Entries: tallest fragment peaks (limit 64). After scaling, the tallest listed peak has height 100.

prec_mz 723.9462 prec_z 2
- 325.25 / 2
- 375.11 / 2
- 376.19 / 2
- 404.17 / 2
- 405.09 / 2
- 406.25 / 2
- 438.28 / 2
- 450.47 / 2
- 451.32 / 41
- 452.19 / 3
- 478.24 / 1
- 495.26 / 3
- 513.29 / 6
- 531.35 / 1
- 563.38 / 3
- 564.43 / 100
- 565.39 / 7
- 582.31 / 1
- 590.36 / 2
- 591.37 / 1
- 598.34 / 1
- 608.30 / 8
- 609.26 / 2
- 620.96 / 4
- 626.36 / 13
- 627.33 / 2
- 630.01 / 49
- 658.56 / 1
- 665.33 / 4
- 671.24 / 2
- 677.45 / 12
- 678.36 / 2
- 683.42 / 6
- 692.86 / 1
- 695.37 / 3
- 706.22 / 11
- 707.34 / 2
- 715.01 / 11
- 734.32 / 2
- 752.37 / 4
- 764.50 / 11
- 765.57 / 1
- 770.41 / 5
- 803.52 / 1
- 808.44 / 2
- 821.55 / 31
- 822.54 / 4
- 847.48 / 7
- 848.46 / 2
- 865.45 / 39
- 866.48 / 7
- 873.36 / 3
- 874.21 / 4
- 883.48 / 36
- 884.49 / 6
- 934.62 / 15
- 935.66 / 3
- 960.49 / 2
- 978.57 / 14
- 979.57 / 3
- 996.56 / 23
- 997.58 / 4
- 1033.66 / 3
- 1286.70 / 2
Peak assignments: y1 = 451.32 | y2 = 564.43 | y3 = 677.45 | y4 = 764.50 | y5 = 821.55 | y6 = 934.62 | y7 = 1033.66 | y9²⁺ = 630.01 | b5 = 513.29 | b6 = 626.36 | b7 = 683.42 | b8 = 770.41 | b9 = 883.48 | b10 = 996.56 | b5-H2O = 495.26 | b6-H2O = 608.30 | b7-H2O = 665.33 | b8-H2O = 752.37 | b9-H2O = 865.45 | b10-H2O = 978.57 | precursor-H2O²⁺ = 715.01 | y1 iso1 = 452.19 | y2 iso1 = 565.39 | b6 iso1 = 627.33 | y3 iso1 = 678.36 | y4 iso1 = 765.57 | y5 iso1 = 822.54 | b9 iso1 = 884.49 | y6 iso1 = 935.66 | b10 iso1 = 997.58
Proposed peptide: TSPQVLGSILK(tmtpro) (0.99)
Mass error: +0.0 ppm
Explained intensity: 84%
Bonds covered: 8 of 10
Protein match: FMR1-interacting protein NUFIP2 (NUFIP2, Q7Z417)
Species: Homo sapiens
Observed mass: 1445.878 Da

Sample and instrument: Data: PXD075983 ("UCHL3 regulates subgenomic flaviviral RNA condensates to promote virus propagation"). Source organism: Homo sapiens. Experimental condition: strain: HEK293; material: streptavidin pulldown of cell lysate; extract: biotinylated proteins (BASU proximity labelling, streptavidin enrichment); mixed conditions: ZIKV sfRNA-BoxB or control RNA motif, Zika virus or mock infection. Cleaved with trypsin. Instrument: Q Exactive HF, CID. Fragment tolerance: 0.5 m/z.